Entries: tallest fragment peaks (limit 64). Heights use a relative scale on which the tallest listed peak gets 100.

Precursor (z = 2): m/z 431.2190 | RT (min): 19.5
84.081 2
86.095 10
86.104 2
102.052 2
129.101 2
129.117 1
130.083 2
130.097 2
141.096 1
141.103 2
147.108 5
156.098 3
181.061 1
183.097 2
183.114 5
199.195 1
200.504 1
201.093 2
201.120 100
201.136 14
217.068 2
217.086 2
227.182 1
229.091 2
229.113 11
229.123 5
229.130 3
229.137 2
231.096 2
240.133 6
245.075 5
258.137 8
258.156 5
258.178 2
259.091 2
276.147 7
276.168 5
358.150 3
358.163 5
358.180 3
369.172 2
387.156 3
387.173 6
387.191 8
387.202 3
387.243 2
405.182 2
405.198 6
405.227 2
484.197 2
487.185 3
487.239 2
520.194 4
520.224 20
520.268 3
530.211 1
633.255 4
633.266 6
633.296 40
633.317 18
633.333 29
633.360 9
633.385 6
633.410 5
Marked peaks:
201.120 → a2
520.224 → y4
633.317 → y5
229.113 → b2
86.095 → imm(L/I)
258.137 → y2-H2O
387.191 → y3-H2O
276.147 → y2
405.198 → y3
245.075 → int(DE)
147.108 → y1
129.101 → y1-H2O
84.081 → imm(K-NH3)
130.083 → y1-NH3
259.091 → int(EE)
102.052 → imm(E)
231.096 → int(EE-CO)
Candidate peptides:
- DILDEEK [99%]
Molecular formula: C36H60N8O16 | Theoretical neutral mass: 860.4127 Da | Precursor mass error: +12.4 ppm | Cleavages seen: 5 of 6 | Residues the ladder does not order: D1-I2

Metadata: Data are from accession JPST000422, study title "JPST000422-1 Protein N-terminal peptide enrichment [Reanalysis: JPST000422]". Sample details: run type: fraction series; organism: Homo sapiens; strain: HEK293T; material: cells; extract: TrypN digest, SCX salt gradient fractionation; fraction: SCX fraction 18. For digestion, trypsin was used. These spectra were measured on Orbitrap Fusion Lumos.